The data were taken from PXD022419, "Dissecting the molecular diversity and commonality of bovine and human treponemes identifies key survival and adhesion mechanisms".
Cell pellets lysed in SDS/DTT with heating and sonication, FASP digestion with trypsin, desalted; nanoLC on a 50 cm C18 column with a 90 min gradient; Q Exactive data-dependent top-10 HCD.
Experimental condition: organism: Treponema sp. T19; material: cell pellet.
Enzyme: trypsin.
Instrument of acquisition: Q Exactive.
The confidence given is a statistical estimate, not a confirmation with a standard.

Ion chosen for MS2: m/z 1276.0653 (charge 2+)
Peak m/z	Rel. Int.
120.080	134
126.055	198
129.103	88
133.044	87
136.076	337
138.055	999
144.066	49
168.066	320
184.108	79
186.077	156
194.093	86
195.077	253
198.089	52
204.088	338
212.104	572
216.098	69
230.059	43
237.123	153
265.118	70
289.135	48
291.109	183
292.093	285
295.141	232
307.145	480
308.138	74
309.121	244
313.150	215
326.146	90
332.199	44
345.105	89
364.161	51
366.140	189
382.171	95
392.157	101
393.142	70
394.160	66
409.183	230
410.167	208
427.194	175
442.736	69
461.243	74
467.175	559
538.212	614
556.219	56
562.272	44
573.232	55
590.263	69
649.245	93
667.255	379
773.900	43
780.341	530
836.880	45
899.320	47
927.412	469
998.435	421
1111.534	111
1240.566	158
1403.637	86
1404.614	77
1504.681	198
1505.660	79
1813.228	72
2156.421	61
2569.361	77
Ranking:
#1 NPNTYNDDITYEIAFLEAC(cam)C(cam)K [99%]
Modified residues: carbamidomethylation on C19 and carbamidomethylation on C20
Formula: C110H163N27O39S2
Calculated mass: 2550.1043 Da
Precursor error: +4.6 ppm
Bonds covered: 15 of 20
Residues whose order the peaks leave open: N1-P2, N6-I9, C20-K21
Annotation:
120.080 imm(F)
129.103 y1-H2O
133.044 imm(C(cam))
136.076 imm(Y)
184.108 a2
194.093 b2-H2O
195.077 b2-NH3
198.089 int(NT-H2O)
212.104 b2
216.098 int(NT)
237.123 int(TY-CO)
265.118 int(TY)
289.135 y2-H2O
295.141 int(PNT-H2O)
307.145 y2
308.138 b3-H2O
309.121 b3-NH3
313.150 int(PNT)
326.146 b3
332.199 int(IAF)
345.105 int(NDD)
393.142 int(YND)
394.160 int(TYE)
409.183 b4-H2O
410.167 b4-NH3
427.194 b4
461.243 int(EIAF)
467.175 y3
538.212 y4
573.232 b5-NH3
590.263 b5
649.245 y5-H2O
667.255 y5
780.341 y6
927.412 y7
998.435 y8
1111.534 y9
1240.566 y10
1403.637 y11
1504.681 y12